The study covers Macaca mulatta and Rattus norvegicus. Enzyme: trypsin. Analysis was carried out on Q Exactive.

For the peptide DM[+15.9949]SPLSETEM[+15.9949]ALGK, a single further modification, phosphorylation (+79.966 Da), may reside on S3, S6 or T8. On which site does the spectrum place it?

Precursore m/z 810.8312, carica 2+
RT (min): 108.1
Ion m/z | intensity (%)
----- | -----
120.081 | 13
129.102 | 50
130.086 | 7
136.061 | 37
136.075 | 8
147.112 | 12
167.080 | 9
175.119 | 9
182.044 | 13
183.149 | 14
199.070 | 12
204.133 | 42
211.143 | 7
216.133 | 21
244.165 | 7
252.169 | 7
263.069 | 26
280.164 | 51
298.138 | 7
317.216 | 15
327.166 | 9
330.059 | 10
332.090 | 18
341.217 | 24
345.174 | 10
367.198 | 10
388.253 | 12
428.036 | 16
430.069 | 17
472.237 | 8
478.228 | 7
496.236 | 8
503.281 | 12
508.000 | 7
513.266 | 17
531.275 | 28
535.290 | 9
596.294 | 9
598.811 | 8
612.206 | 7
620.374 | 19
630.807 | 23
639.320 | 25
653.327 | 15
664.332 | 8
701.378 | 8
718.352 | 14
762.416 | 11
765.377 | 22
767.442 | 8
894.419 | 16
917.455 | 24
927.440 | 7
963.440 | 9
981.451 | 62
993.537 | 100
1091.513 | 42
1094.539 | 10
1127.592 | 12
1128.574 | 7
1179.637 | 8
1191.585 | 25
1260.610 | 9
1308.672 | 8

S3, not S6, is consistent with b3 at 430.069, y9 at 981.451 and y11 at 1191.585. S3 fits y7 at 765.377, y9 at 981.451 and y11 at 1191.585; the alternative, T8, fails to. S3 bears the modification, and the peptide is DM[+15.9949]S[+79.9663]PLSETEM[+15.9949]ALGK.

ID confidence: secure
Peak labels:
mz,ion
981.451,y9
129.102,y1-H2O
204.133,y2
263.069,b2
1191.585,y11
917.455,y9-CH4SO
630.807,y12-H3PO4^2
765.377,y7
332.090,b3-H3PO4
430.069,b3
894.419,y8
317.216,y3
1127.592,y11-CH4SO
199.070,b2-CH4SO
388.253,y4
147.112,y1
1094.539,y10
596.294,y11^2
963.440,y9-H2O
1260.610,y12-H3PO4
535.290,y5
664.332,y6
701.378,y7-CH4SO
130.086,y1-NH3